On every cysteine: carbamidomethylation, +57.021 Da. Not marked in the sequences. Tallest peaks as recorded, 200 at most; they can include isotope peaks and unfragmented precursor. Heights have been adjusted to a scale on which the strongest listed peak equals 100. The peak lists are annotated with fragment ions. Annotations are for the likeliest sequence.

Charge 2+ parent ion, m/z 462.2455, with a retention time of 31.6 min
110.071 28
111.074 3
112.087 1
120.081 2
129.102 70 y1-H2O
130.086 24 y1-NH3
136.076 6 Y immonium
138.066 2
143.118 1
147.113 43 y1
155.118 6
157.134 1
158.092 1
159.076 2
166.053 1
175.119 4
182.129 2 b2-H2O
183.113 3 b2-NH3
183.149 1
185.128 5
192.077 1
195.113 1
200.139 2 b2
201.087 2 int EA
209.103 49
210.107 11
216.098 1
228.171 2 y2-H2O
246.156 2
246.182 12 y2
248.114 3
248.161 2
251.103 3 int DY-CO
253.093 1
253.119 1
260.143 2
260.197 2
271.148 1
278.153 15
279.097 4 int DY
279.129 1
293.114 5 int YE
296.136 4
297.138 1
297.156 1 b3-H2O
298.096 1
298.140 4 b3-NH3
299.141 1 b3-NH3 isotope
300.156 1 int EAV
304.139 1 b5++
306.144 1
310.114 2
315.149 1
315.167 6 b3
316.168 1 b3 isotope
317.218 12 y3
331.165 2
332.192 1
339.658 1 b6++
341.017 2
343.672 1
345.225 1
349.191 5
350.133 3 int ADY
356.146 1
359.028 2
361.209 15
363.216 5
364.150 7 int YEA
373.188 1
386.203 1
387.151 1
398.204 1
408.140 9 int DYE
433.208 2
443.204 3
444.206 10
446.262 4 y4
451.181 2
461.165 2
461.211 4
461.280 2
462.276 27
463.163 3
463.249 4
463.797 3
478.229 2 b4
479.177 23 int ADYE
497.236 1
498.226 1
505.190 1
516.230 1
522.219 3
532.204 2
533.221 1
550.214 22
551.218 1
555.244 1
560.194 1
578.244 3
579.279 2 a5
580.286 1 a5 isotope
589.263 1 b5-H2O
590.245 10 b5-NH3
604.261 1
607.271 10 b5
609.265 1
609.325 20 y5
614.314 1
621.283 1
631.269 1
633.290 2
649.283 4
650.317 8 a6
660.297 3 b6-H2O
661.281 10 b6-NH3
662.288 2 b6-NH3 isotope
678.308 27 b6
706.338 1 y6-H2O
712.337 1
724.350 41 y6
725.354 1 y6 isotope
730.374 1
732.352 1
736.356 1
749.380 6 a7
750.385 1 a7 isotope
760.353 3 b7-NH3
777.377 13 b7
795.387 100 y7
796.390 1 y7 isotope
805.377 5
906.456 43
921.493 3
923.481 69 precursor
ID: KADYEAVK (prob. 99%)
Modifications: none
Cleavages seen: 7 of 7
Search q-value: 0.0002
Termini: one end was not made by the enzyme

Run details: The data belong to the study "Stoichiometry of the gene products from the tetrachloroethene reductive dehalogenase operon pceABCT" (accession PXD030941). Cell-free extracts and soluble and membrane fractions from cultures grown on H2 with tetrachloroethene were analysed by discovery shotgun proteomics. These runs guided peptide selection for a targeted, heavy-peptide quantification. Protease used: trypsin. The mass spectrometer was Orbitrap Exploris 480.